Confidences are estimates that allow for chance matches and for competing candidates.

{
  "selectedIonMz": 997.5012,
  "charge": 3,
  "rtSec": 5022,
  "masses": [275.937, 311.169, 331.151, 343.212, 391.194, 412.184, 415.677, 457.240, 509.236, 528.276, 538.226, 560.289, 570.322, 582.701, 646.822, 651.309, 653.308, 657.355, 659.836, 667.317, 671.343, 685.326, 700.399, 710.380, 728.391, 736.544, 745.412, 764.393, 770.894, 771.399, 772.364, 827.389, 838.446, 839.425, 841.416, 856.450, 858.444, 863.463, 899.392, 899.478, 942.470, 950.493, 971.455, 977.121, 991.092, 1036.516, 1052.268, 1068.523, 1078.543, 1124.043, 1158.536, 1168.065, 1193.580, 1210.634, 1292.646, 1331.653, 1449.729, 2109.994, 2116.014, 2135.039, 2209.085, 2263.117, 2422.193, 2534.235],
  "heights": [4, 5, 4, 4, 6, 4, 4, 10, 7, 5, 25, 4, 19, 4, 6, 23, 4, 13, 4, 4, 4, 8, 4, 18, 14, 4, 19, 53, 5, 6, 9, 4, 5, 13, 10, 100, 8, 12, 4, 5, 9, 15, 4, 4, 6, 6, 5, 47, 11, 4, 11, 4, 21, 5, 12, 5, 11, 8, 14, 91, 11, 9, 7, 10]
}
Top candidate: NTLQLSAQPGSLC(+57.02)GLSAVDQSVLIM(+15.99)ESR
Confidence in the match: 99%
PTMs: carbamidomethylation on C13 and oxidation on M25
Chemical formula: C124H212N36O45S2
Precursor mass error: -1.0 ppm
Intensity explained: 66%
Bonds covered: 16 of 27
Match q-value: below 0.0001
Residues whose order the peaks leave open: N1-L3, P9-L12, C13-A17, E26-R28
Peak annotations: y3 = 391.194, y4 = 538.226, y5 = 651.309, y6 = 764.393, y7 = 863.463, y8 = 950.493, y9 = 1078.543, y10 = 1193.580, y11 = 1292.646, y11^2+ = 646.822, y20 = 2135.039, y21 = 2263.117, y24 = 2534.235, y25^2+ = 1331.653, b4 = 457.240, b5 = 570.322, b6 = 657.355, b7 = 728.391, b8 = 856.450, b12 = 1210.634, b3-H2O = 311.169, b7-H2O = 710.380, b8-H2O = 838.446, b8-NH3 = 839.425, b21-H2O = 2109.994, b22-H2O = 2209.085, a7 = 700.399

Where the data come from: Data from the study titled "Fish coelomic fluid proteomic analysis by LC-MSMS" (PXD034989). Cleavage enzyme: trypsin. Analysis was carried out on timsTOF Pro.